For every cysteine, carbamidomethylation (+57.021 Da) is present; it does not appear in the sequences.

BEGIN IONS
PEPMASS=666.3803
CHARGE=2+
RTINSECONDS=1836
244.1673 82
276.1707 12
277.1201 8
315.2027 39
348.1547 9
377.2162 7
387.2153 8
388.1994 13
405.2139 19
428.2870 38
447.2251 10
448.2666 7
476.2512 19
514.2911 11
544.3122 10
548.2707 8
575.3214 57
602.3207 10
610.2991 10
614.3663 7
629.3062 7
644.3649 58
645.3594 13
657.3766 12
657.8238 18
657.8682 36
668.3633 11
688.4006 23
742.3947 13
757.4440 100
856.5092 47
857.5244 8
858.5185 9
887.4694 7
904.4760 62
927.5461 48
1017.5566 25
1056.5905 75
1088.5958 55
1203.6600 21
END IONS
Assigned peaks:
244.1673 y(2) +PK
315.2027 y(3) +A
428.2870 y(4) +I
644.3649 y(6) +TD
757.4440 y(7) +L
856.5092 y(8) +V
927.5461 y(9) +A
1056.5905 y(10) +E
1203.6600 y(11) +F
276.1707 b(2) +KF
405.2139 b(3) +E
476.2512 b(4) +A
575.3214 b(5) +V
688.4006 b(6) +L
904.4760 b(8) +TD
1017.5566 b(9) +I
1088.5958 b(10) +A
377.2162 a(3)
657.3766 precursor-H2O++
657.8682 precursor-NH3++
277.1201 internal FE
348.1547 internal FEA
447.2251 internal FEAV
Shortlist:
#1 KFEAVLTDIAPK (confident)
PTMs: none
Chemical formula: C62H102N14O18
Calculated monoisotopic mass: 1330.7497 Da
Precursor mass error: -2.7 ppm
Explained intensity: 83%
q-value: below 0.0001
Observed mass: 1330.746 Da
Residues whose order the peaks leave open: T7-D8, P11-K12

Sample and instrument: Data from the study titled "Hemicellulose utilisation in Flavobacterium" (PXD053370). Origin (species): Flavobacterium sp. F52. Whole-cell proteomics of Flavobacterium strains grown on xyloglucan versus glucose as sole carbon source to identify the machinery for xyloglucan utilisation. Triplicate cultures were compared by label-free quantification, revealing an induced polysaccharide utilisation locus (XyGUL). Recorded for this sample: strain: DSM2064 (UW101); material: whole cells; medium: minimal A medium with xyloglucan. The digest was prepared with trypsin. Instrument of acquisition: Orbitrap Fusion.